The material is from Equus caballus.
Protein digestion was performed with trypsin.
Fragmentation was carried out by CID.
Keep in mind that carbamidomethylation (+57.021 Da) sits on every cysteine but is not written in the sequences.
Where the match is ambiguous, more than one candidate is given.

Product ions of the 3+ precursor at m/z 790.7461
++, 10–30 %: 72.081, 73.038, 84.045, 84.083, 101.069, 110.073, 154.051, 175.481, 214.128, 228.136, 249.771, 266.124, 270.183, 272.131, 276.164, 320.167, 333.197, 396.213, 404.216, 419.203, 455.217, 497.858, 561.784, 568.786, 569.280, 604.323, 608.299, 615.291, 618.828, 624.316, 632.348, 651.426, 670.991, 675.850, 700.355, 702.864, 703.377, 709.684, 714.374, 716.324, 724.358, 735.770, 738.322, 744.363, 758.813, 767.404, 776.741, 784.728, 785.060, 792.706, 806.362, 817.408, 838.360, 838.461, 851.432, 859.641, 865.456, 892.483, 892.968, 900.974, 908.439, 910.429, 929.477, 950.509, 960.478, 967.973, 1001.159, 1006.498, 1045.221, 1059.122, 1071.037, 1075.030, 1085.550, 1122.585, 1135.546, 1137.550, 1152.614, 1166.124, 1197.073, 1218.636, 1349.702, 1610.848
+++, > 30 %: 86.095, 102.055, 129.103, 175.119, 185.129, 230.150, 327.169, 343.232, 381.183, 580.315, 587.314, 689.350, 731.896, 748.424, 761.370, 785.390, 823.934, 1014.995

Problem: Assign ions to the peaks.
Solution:
- 175.119: y1
- 624.316: y5
- 761.370: y6
- 381.183: y6++
- 908.439: y7
- 1135.546: y9
- 702.864: y12++
- 767.404: y13++
- 823.934: y14++
- 892.483: y15++
- 1071.037: y18++
- 230.150: b2
- 343.232: b3
- 587.314: b5
- 724.358: b6
- 1122.585: b10
- 561.784: b10++
- 1349.702: b12
- 731.896: b13++
- 1006.498: b9-NH3
- 1218.636: b11-NH3
- 865.456: b15-NH3++
- 929.477: b16-NH3++
- 784.728: precursor-H2O+++
- 785.060: precursor-NH3+++
- 72.081: imm(V)
- 84.045: imm(E-H2O)
- 86.095: imm(L/I)
- 102.055: imm(E)
- 110.073: imm(H)
- 785.390: precursor-NH3+++ 13C

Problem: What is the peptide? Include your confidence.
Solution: TKLEDHLEGVINIFHQYSAR (99%)

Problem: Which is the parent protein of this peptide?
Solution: Protein S100 (S100A12, F6Z230), residues 2 to 21.

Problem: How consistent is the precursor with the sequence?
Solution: Calc. m/z 790.7449, error +1.6 ppm.

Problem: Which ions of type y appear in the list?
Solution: y1, y5, y6, y7, y9, y12, y13, y14, y15 and y18.